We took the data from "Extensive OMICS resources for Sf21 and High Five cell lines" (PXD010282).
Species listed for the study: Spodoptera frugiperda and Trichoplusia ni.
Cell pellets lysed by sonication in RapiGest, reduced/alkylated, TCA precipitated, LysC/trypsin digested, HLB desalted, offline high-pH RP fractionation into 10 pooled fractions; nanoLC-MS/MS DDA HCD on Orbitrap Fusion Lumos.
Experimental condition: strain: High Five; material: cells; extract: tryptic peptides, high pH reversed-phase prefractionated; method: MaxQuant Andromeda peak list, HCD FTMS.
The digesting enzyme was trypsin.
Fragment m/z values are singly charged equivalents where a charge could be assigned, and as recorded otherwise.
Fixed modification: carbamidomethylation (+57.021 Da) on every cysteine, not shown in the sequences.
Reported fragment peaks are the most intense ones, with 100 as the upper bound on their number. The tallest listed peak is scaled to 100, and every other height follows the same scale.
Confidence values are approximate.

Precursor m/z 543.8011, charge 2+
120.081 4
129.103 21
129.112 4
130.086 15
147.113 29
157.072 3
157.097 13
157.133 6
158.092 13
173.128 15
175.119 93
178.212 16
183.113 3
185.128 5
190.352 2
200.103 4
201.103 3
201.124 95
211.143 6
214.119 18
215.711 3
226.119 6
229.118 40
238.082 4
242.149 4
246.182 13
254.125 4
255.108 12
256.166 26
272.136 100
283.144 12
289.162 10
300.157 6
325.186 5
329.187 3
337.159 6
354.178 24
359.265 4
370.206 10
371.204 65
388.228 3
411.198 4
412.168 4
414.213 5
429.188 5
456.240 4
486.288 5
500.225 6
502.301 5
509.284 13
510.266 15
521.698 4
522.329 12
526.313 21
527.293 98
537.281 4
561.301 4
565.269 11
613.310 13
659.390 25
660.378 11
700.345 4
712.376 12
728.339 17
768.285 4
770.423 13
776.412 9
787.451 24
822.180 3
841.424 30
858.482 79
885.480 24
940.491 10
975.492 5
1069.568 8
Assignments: 147.113 is y1 +K | 246.182 is y2 +V | 359.265 is y3 +L | 522.329 is y4 +Y | 659.390 is y5 +H | 787.451 is y6 +Q | 858.482 is y7 +A | 486.288 is y8++ +L | 229.118 is b2 +DL | 300.157 is b3 +A | 565.269 is b5 +QH | 283.144 is b5++ | 728.339 is b6 +Y | 841.424 is b7 +L | 940.491 is b8 +V | 129.103 is y1-H2O | 130.086 is y1-NH3 | 770.423 is y6-NH3 | 201.124 is a2 | 537.281 is a5 | 700.345 is a6 | 414.213 is internal HYL | 429.188 is internal QHY | 500.225 is internal AQHY
First choice: DLAQHYLVK
Match confidence: 0.99
Error: +0.6 ppm
Bond coverage: 8 of 8
Precursor neutral mass: 1085.588 Da
Specificity: one end was not made by the enzyme
Order taken from the database: none